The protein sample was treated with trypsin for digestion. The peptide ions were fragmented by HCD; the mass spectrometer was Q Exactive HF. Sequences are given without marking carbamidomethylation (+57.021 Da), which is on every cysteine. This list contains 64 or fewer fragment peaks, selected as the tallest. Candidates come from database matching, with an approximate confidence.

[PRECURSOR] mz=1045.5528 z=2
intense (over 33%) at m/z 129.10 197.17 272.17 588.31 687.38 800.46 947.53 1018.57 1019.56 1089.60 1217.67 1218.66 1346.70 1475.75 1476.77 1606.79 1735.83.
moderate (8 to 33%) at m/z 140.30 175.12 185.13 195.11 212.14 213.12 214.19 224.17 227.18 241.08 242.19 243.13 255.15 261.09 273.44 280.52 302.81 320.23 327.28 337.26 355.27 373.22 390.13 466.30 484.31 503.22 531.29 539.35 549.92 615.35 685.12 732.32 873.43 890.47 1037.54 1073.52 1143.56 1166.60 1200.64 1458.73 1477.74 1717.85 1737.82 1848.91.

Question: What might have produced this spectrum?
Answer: KLLEMEEQAAFLVGSATPR
Confidence: high, 99%

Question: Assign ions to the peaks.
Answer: y1 = 175.12, a2 = 214.19, b2-H2O = 224.17, int(LL) = 227.18, b2 = 242.19, int(LE) = 243.13, y2-NH3 = 255.15, int(EM) = 261.09, y2 = 272.17, a3 = 327.28, b3-H2O = 337.26, b3 = 355.27, y3 = 373.22, int(EME) = 390.13, b4-H2O = 466.30, b4 = 484.31, int(LEME) = 503.22, y5 = 531.29, y6 = 588.31, b5 = 615.35, y7 = 687.38, y8 = 800.46, b7 = 873.43, y9 = 947.53, y10 = 1018.57, y11 = 1089.60, b10 = 1143.56, y12-NH3 = 1200.64, y12 = 1217.67, y13 = 1346.70, y14-NH3 = 1458.73, y14 = 1475.75, y15 = 1606.79, y16-H2O = 1717.85, y16 = 1735.83, y17 = 1848.91